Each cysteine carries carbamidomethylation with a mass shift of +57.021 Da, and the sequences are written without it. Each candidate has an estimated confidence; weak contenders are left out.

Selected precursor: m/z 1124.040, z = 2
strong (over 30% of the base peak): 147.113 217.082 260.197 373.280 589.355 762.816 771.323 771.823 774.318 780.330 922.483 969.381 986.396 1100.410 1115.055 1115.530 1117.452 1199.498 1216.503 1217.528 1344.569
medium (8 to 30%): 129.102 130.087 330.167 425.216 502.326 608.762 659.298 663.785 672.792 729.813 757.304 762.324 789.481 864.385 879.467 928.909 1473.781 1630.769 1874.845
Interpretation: QCDVRDPDMVQNTVSELIK
Posterior probability: 0.99
Formula: C92H155N27O34S2
Theoretical neutral mass: 2246.0671 Da
Intensity explained: 88%
From protein: 2,4-dienoyl-CoA reductase [(3E)-enoyl-CoA-producing], mitochondrial (DECR1, Q16698)
Organism: Homo sapiens
Neutral mass: 2246.065 Da
Order not fixed by the main ion series: Q1-D3, V4-R5, P7-D8
Peaks accounted for: 147.113 = y(1) | 260.197 = y(2) | 373.280 = y(3) | 502.326 = y(4) | 589.355 = y(5) | 789.481 = y(7) | 1473.781 = y(13) | 922.483 = y(16)²⁺ | 659.298 = b(5) | 774.318 = b(6) | 986.396 = b(8) | 1117.452 = b(9) | 1216.503 = b(10) | 608.762 = b(10)²⁺ | 1344.569 = b(11) | 672.792 = b(11)²⁺ | 729.813 = b(12)²⁺ | 780.330 = b(13)²⁺ | 129.102 = y(1)-H2O | 130.087 = y(1)-NH3 | 757.304 = b(6)-NH3 | 969.381 = b(8)-NH3 | 1100.410 = b(9)-NH3 | 1199.498 = b(10)-NH3 | 663.785 = b(11)-H2O²⁺ | 771.323 = b(13)-H2O²⁺ | 771.823 = b(13)-NH3²⁺ | 864.385 = b(15)-H2O²⁺ | 928.909 = b(16)-H2O²⁺ | 1115.055 = p-H2O²⁺ | 1115.530 = p-NH3²⁺ | 217.082 = internal SE | 330.167 = internal SEL

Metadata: The biological material was derived from Homo sapiens. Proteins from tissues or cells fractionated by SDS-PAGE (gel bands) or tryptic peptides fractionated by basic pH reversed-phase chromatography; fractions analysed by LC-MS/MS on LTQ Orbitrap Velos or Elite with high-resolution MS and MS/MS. Experimental condition: clinical group: histologically normal; time: adult; material: monocytes; extract: basic reversed-phase peptide fractionation; method: basic reversed-phase fractionation, LTQ Orbitrap Elite; fraction: 10. The peptide ions were fragmented by HCD.